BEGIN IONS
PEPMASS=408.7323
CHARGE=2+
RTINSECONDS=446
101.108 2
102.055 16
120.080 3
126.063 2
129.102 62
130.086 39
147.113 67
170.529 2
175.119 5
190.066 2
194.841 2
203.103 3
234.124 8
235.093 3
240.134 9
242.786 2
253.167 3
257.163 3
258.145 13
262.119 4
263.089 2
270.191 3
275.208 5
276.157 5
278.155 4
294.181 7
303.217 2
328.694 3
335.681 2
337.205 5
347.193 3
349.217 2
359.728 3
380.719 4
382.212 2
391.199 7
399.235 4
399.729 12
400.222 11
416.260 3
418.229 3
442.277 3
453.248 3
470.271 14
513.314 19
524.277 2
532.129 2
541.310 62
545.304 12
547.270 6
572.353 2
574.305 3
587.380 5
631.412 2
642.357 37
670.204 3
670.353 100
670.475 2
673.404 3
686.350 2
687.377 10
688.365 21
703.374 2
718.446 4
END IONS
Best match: LREAAEK - confident, 99%
Modified residues: none
Error: -0.1 ppm
Matched intensity: 75%
Cleavages seen: 6 of 6
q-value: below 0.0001
From protein: Chaperone protein DnaK (dnaK, F0RAD4)
Taxon: Cellulophaga lytica
Observed mass: 815.450 Da
Stretches of unproven order: none
Peaks accounted for: 147.11 y1, 276.16 y2, 347.19 y3, 418.23 y4, 547.27 y5, 703.37 y6, 270.19 b2, 399.24 b3, 470.27 b4, 541.31 b5, 670.35 b6, 335.68 b6(2+), 129.10 y1-H2O, 130.09 y1-NH3, 258.15 y2-H2O, 686.35 y6-NH3, 253.17 b2-NH3, 382.21 b3-NH3, 453.25 b4-NH3, 442.28 a4, 513.31 a5, 642.36 a6, 399.73 precursor-H2O(2+), 400.22 precursor-NH3(2+), 101.11 Imm-K, 102.06 Imm-E

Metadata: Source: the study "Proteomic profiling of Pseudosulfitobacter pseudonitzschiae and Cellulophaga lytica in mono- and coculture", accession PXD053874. The study's record names Cellulophaga lytica and Pseudosulfitobacter pseudonitzschiae. Enzyme: trypsin. Peptides were fragmented with HCD and the spectra were recorded on Orbitrap Exploris 480.